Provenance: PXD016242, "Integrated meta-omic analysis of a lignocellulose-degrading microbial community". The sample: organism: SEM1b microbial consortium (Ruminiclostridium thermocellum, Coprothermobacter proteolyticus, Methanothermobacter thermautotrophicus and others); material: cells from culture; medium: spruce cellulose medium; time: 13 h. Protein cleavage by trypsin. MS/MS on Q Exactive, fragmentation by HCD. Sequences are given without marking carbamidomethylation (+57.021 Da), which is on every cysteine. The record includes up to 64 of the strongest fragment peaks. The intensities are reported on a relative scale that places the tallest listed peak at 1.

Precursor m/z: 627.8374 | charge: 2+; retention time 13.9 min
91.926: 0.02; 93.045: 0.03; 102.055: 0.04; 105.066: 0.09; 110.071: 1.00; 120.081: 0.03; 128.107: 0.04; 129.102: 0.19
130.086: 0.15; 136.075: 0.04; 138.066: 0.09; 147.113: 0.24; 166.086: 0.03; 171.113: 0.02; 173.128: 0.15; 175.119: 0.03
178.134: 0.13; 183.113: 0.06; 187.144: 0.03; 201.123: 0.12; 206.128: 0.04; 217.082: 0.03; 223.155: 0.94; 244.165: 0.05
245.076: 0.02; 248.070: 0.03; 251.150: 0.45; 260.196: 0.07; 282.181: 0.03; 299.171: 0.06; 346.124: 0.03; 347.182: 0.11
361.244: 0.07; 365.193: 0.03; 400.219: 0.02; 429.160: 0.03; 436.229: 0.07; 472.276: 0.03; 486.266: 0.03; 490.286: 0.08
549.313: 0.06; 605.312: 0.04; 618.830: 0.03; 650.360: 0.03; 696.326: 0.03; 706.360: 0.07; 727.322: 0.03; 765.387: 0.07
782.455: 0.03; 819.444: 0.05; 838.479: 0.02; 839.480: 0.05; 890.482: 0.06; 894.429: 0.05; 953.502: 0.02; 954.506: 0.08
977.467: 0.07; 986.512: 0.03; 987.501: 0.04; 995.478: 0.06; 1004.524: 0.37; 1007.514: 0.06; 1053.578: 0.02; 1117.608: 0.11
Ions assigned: y1 = 147.113, y2 = 260.196, y3 = 361.244, y4 = 490.286, y5 = 605.312, y6 = 706.360, y7 = 819.444, y8 = 890.482, y9 = 1004.524, y10 = 1117.608, b2 = 251.150, b3 = 365.193, b4 = 436.229, b5 = 549.313, b6 = 650.360, b7 = 765.387, b8 = 894.429, b9 = 995.478, y1-H2O = 129.102, y1-NH3 = 130.086, y4-H2O = 472.276, y9-H2O = 986.512, y9-NH3 = 987.501, b3-H2O = 347.182, b9-H2O = 977.467, a2 = 223.155, precursor-H2O(2+) = 618.830, int TD = 217.082, int DE = 245.076, int INA = 299.171, int TDE = 346.124, int NALT = 400.219, Imm-E = 102.055, Imm-H = 110.071
Candidate: HINALTDETIK
Posterior probability: 99%
Mods: none; Formula: C54H91N15O19; Calculated mass: 1253.6616 Da; Precursor error: -1.1 ppm; Intensity explained: 77%; From protein: Adenylosuccinate lyase (purB, B5Y8W3)